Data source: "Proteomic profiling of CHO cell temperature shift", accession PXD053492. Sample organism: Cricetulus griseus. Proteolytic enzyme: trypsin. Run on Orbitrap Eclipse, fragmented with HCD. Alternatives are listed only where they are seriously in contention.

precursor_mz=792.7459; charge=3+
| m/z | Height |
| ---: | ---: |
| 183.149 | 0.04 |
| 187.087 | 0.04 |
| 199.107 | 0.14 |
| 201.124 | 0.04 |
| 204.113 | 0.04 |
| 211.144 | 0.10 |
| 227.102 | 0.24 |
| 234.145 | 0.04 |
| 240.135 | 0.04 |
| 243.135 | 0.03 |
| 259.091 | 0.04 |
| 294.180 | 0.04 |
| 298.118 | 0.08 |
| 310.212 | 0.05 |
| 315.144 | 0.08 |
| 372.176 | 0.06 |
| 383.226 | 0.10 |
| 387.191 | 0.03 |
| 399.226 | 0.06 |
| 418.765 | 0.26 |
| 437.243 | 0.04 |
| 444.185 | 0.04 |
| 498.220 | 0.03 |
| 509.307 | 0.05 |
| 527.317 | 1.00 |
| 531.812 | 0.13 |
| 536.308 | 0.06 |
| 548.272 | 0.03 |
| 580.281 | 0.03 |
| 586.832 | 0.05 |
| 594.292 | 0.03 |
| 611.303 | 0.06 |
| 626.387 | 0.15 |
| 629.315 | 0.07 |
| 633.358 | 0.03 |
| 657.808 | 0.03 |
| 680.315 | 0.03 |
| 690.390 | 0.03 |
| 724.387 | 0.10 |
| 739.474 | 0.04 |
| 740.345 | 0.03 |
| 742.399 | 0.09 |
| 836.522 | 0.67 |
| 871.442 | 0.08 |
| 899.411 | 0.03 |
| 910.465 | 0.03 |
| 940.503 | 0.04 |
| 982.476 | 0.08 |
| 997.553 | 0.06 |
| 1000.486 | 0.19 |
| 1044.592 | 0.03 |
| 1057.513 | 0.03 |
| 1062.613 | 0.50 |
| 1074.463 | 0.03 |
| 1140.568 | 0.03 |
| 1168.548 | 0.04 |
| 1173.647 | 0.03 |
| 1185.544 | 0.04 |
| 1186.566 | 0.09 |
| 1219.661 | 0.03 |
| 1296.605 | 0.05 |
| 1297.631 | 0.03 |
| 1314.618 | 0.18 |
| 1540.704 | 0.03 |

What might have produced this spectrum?
EKEELIEEWQPEPLVPPVSK
Match confidence: 99%

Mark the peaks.
183.149 int PL-CO | 199.107 int PE-CO | 211.144 int PL | 227.102 int PE | 234.145 y2 | 240.135 b2-H2O | 243.135 int EL | 259.091 int EE | 294.180 int VPP | 310.212 int PLV | 315.144 int WQ | 372.176 int EEL | 387.191 b3 | 418.765 y8^2+ | 437.243 int PEPL | 444.185 int EWQ | 498.220 b4-H2O | 509.307 y5-H2O | 527.317 y5 | 531.812 y10^2+ | 536.308 int PEPLV | 586.832 y11-H2O^2+ | 611.303 b5-H2O | 626.387 y6 | 629.315 b5 | 633.358 int PEPLVP | 657.808 b10^2+ | 724.387 b6-H2O | 739.474 y7 | 742.399 b6 | 836.522 y8 | 871.442 b7 | 982.476 b8-H2O | 1000.486 b8 | 1044.592 y10-H2O | 1062.613 y10 | 1168.548 b9-H2O | 1173.647 y11-NH3 | 1186.566 b9 | 1296.605 b10-H2O | 1314.618 b10 | 1540.704 b12

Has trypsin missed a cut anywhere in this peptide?
Cleavage did not occur after K2; the total is 1.

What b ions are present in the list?
b3, b5, b6, b7, b8, b9, b10 and b12.